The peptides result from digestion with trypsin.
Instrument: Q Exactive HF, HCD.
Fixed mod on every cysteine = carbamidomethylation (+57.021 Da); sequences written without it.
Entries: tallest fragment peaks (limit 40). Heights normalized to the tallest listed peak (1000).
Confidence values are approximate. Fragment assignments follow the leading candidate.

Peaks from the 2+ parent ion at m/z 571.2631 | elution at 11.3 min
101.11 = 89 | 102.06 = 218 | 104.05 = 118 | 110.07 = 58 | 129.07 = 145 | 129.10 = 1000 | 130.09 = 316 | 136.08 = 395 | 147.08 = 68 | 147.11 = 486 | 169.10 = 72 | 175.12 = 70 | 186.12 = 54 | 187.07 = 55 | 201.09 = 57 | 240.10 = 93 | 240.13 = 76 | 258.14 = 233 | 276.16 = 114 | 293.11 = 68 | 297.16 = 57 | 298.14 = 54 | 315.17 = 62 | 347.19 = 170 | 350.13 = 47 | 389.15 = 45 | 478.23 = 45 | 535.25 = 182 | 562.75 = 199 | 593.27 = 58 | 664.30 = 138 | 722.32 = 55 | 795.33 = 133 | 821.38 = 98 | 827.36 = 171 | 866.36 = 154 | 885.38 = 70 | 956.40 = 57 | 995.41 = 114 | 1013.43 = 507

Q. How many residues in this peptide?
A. The peptide has 10 residues.

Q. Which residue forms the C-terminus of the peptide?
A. The residue is lysine (K).

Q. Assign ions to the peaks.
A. 101.11 is a1, 102.06 is imm. E, 104.05 is imm. M, 129.10 is y1-18, 130.09 is y1-17, 136.08 is imm. Y, 147.11 is y1, 169.10 is b2-17, 186.12 is b2, 187.07 is int(GE), 201.09 is int(AE), 258.14 is y2-18, 276.16 is y2, 293.11 is int(EY), 297.16 is b3-18, 298.14 is b3-17, 315.17 is b3, 347.19 is y3, 350.13 is int(GEY), 389.15 is int(EGMA), 478.23 is b4, 535.25 is y5, 562.75 is precursor-17^2, 664.30 is b6, 795.33 is b7, 827.36 is y7, 866.36 is b8, 956.40 is y8, 995.41 is b9, 1013.43 is y9

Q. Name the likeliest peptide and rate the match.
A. KGEYEGMAEK [99%]

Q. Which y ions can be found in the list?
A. y1, y2, y3, y5, y7, y8 and y9.

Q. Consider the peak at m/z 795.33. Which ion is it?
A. You are looking at b7 at m/z 795.33, which corresponds to the first 7 residues (KGEYEGM), charge 1+.